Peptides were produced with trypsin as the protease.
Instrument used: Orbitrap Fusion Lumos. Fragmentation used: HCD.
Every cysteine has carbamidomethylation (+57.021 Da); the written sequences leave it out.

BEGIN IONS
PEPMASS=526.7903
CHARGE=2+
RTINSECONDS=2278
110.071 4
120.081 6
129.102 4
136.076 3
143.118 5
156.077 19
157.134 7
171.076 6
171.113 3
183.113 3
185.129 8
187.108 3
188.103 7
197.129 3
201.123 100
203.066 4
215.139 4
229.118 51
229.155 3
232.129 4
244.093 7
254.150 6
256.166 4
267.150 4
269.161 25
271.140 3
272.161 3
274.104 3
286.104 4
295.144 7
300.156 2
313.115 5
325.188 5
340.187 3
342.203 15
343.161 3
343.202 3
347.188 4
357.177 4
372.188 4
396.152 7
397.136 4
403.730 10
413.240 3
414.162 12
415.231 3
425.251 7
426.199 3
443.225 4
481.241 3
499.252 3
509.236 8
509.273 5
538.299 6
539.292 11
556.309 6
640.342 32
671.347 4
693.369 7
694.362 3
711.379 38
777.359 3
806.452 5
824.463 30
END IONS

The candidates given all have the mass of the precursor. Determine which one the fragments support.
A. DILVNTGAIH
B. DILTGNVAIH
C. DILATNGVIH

C, namely DILATNGVIH. The b and y ions that match come to 6 for A, 6 for B and 10 for C.

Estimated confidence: high, 99%
Peaks accounted for: y1 = 156.077, y2 = 269.161, y4 = 425.251, y5 = 539.292, y6 = 640.342, y7 = 711.379, y8 = 824.463, b2 = 229.118, b3 = 342.203, b4 = 413.240, y7-H2O = 693.369, y7-H2O^2 = 347.188, y8-H2O = 806.452, y8-H2O^2 = 403.730, a2 = 201.123, internal-LA-CO = 157.134, internal-LA = 185.129, internal-NGV = 271.140, internal-TNGV = 372.188, H immonium = 110.071